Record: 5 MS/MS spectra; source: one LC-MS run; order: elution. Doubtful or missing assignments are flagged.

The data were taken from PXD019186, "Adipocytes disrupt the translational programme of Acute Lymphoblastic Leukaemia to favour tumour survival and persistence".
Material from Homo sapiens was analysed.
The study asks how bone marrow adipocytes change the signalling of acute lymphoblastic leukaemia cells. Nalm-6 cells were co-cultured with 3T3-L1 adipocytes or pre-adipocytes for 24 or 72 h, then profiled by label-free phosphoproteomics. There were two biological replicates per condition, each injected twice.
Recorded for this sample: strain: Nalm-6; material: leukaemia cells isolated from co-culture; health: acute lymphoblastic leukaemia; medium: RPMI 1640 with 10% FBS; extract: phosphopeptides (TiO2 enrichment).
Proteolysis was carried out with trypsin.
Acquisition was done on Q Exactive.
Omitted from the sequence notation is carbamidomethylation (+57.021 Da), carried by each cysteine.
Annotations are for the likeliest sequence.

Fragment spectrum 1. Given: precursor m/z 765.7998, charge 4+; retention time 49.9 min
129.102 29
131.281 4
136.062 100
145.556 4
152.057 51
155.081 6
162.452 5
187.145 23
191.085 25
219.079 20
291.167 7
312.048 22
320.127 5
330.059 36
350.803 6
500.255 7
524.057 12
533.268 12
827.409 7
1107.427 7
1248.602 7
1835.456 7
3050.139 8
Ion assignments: 291.167 y3+ +GSK | 533.268 y5+ +NQ | 219.079 b2+ +M[Oxidation]A | 320.127 b3+ +T | 129.102 y1-H2O+ | 155.081 b2-CH4SO+ | 191.085 a2+
Putative peptide: M[Oxidation]ATLTSGGEKPNKDLES[Phospho]CS[Phospho]DDDNQGSK (15%) or M[Oxidation]ATLTS[Phospho]GGEKPNKDLESCS[Phospho]DDDNQGSK (10%) or M[Oxidation]ATLTS[Phospho]GGEKPNKDLES[Phospho]CSDDDNQGSK (10%) or M[Oxidation]ATLT[Phospho]SGGEKPNKDLESCS[Phospho]DDDNQGSK (10%)

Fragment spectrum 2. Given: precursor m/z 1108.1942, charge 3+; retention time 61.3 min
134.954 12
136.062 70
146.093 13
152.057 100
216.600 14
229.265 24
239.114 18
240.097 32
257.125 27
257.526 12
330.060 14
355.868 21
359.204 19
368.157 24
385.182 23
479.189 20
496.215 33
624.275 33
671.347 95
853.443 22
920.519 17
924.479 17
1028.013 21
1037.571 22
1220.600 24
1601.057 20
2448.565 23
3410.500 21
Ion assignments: 359.204 y3+ +SPR | 671.347 y6+ +PSQ | 257.125 b2+ +QQ | 385.182 b3+ +Q | 853.443 y8-H3PO4+ | 924.479 y9-H3PO4+ | 1037.571 y10-H3PO4+ | 239.114 b2-H2O+ | 240.097 b2-NH3+ | 368.157 b3-NH3+ | 496.215 b4-NH3+ | 624.275 b5-NH3+
Putative peptide: QQQQQQQQQQQQQQHSAVLALS[Phospho]PSQSPR (90%)
Share of listed intensity explained: 46%
Taxon: Homo sapiens

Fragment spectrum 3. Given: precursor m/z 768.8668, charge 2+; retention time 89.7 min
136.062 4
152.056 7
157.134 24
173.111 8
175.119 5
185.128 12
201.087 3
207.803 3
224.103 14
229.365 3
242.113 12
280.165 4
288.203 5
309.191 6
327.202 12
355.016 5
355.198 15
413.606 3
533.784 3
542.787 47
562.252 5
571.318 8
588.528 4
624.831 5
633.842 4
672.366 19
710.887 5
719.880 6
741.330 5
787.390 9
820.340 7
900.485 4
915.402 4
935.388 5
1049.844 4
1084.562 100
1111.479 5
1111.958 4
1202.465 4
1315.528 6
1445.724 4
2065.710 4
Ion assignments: 175.119 y1+ +R | 288.203 y2+ +L | 571.318 y5+ +PGE | 672.366 y6+ +T | 787.390 y7+ +D | 900.485 y8+ +L | 1084.562 y10+ +PS | 542.787 y10++ | 533.784 y10-H2O++ | 633.842 y12-H3PO4++ | 242.113 b3-H3PO4+ | 355.198 b4-H3PO4+ | 719.880 precursor-H3PO4++
Putative peptide: ATS[Phospho]LPSLDTPGELR (75%) or AT[Phospho]SLPSLDTPGELR (25%)
Taxon: Homo sapiens

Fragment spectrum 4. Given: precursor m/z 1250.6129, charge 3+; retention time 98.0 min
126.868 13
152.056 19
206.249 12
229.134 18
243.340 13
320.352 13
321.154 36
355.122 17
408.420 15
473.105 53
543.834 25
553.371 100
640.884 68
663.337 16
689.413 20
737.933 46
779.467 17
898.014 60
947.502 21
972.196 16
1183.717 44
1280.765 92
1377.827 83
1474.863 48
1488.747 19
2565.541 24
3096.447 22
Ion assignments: 553.371 y5+ | 779.467 y7+ +PE | 543.834 y10++ +PPL | 1183.717 y11+ +P | 1280.765 y12+ +P | 640.884 y12++ | 1377.827 y13+ +P | 689.413 y13++ | 1474.863 y14+ +P | 737.933 y14++ | 1488.747 b14+ | 898.014 y18-H3PO4++
Putative peptide: KPSKYPLCSADAAVSTT[Phospho]PPGS[Phospho]PPPPPPLPEPPVLK (45%) or KPSKYPLCSADAAVS[Phospho]TTPPGS[Phospho]PPPPPPLPEPPVLK (20%) or KPSKYPLCSADAAVST[Phospho]TPPGS[Phospho]PPPPPPLPEPPVLK (15%)

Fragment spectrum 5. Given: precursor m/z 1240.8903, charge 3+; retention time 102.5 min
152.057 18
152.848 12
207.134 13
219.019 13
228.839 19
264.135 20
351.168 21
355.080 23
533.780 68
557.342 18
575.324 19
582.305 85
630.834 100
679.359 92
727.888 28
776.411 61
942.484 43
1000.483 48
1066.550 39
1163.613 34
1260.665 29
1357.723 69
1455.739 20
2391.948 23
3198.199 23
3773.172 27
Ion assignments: 557.342 y5+ | 1066.550 y10+ | 533.780 y10++ | 1163.613 y11+ +P | 582.305 y11++ | 1260.665 y12+ +P | 630.834 y12++ | 1357.723 y13+ +P | 679.359 y13++ | 727.888 y14++ +P | 776.411 y15++ +P | 1000.483 y19++
Putative peptide: T[Phospho]LGSQSFNTSDSAMLTPPSS[Phospho]PPPPPPPGEEPATLR (10%) or TLGS[Phospho]QSFNTSDSAMLTPPSS[Phospho]PPPPPPPGEEPATLR (10%) or TLGSQS[Phospho]FNTSDSAMLTPPSS[Phospho]PPPPPPPGEEPATLR (10%) or TLGSQSFNTSDSAMLT[Phospho]PPSS[Phospho]PPPPPPPGEEPATLR (5%)